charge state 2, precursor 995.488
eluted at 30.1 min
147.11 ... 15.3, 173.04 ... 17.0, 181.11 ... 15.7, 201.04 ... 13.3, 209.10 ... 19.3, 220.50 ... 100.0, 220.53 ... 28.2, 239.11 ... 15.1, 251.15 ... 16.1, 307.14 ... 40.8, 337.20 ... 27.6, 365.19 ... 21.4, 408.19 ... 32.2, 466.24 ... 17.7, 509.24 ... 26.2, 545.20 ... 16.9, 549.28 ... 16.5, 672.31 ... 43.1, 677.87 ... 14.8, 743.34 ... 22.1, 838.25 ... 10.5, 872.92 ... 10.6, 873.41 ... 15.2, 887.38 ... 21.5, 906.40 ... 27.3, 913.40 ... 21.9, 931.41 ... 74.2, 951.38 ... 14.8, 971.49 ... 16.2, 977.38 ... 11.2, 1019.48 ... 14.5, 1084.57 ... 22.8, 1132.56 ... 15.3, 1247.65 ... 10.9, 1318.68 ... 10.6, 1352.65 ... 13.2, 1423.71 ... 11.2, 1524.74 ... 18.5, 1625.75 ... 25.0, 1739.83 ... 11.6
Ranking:
#1 GVAHTTAGYLLYAYTTC[Carbamidomethyl]K: 99%
Mods: carbamidomethylation on C17
Elemental formula: C90H136N22O27S
Calculated mass: 1988.9666 Da
Backbone bonds with an ion: 12 of 17
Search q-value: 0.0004
Organism: Plasmodium falciparum
Measured neutral mass: 1988.961 Da
Stretches of unproven order: G1-H4, T6-A7, G8-Y9
Assignments:
147.11 ... 15.3 y1, 173.04 ... 17.0 unassigned, 181.11 ... 15.7 int. AH-CO, 201.04 ... 13.3 unassigned, 209.10 ... 19.3 int. AH, 220.50 ... 100.0 unassigned, 220.53 ... 28.2 unassigned, 239.11 ... 15.1 int. HT, 251.15 ... 16.1 unassigned, 307.14 ... 40.8 y2, 337.20 ... 27.6 a4, 365.19 ... 21.4 b4, 408.19 ... 32.2 y3, 466.24 ... 17.7 b5, 509.24 ... 26.2 y4, 545.20 ... 16.9 unassigned, 549.28 ... 16.5 b6-H2O, 672.31 ... 43.1 y5, 677.87 ... 14.8 unassigned, 743.34 ... 22.1 y6, 838.25 ... 10.5 unassigned, 872.92 ... 10.6 y15-H2O++, 873.41 ... 15.2 y15-NH3++, 887.38 ... 21.5 unassigned, 906.40 ... 27.3 y7, 913.40 ... 21.9 unassigned, 931.41 ... 74.2 unassigned, 951.38 ... 14.8 unassigned, 971.49 ... 16.2 b10, 977.38 ... 11.2 unassigned, 1019.48 ... 14.5 y8, 1084.57 ... 22.8 b11, 1132.56 ... 15.3 y9, 1247.65 ... 10.9 b12, 1318.68 ... 10.6 b13, 1352.65 ... 13.2 y11, 1423.71 ... 11.2 unassigned, 1524.74 ... 18.5 y13, 1625.75 ... 25.0 unassigned, 1739.83 ... 11.6 unassigned

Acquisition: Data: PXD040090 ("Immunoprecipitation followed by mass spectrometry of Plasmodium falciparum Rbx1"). Organism(s): Plasmodium falciparum 3D7. Sample conditions: treatment: Myc-Trap immunoprecipitation; extract: anti-Myc immunoprecipitate eluate. Proteolytic enzyme: trypsin. The mass spectrometer used was Q Exactive HF, with HCD as the fragmentation method.